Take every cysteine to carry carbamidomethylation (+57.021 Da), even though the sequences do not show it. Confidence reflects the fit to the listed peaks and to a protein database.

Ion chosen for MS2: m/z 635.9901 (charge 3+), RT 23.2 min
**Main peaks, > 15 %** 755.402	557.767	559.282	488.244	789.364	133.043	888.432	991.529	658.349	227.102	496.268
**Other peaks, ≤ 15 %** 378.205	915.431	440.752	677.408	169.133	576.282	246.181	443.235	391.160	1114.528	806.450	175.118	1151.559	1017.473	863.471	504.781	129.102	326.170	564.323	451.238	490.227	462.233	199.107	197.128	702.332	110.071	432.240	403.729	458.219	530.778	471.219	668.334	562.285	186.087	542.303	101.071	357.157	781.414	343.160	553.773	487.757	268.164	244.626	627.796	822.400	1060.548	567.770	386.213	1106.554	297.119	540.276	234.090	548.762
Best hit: KGQHLLEGQCPVAPSER
P(correct): 0.99
Alternatives: none close
Chemical formula: C80H132N26O26S; Calculated monoisotopic mass: 1904.9527 Da; Intensity explained: 60%; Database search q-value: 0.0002; Measured neutral mass: 1904.948 Da
Peak assignments: y7 at 755.402, y5 at 559.282, y4 at 488.244, imm. C(cam) at 133.043, b9 at 991.529, y6 at 658.349, b9(2+) at 496.268, y7(2+) at 378.205, y8 at 915.431, b6 at 677.408, int(PV-28) at 169.133, b10(2+) at 576.282, b7 at 806.450, y1 at 175.118, b10 at 1151.559, b8 at 863.471, b5 at 564.323, b4 at 451.238, int(PV) at 197.128, imm. H at 110.071, b8(2+) at 432.240, b7(2+) at 403.729, y8(2+) at 458.219, y4-17 at 471.219, int(GQ) at 186.087, imm. Q at 101.071, int(CPV) at 357.157, b9-17(2+) at 487.757, int(PVA) at 268.164, y4(2+) at 244.626, b10-17(2+) at 567.770
Likely also present: GTPEVSCVGPNR [z=2] - y3 at 386.213, y4 at 443.235, y5 at 542.303, y6 at 702.332, y7 at 789.364, y8 at 888.432, y9 at 1017.473, y10 at 1114.528

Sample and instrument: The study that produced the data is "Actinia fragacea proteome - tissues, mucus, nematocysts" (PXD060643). Organism: Actinia fragacea. Conditions of this sample: material: nematocysts; extract: SDT buffer protein extract, trypsin digest. Digestion: trypsin. The instrument was Q Exactive HF.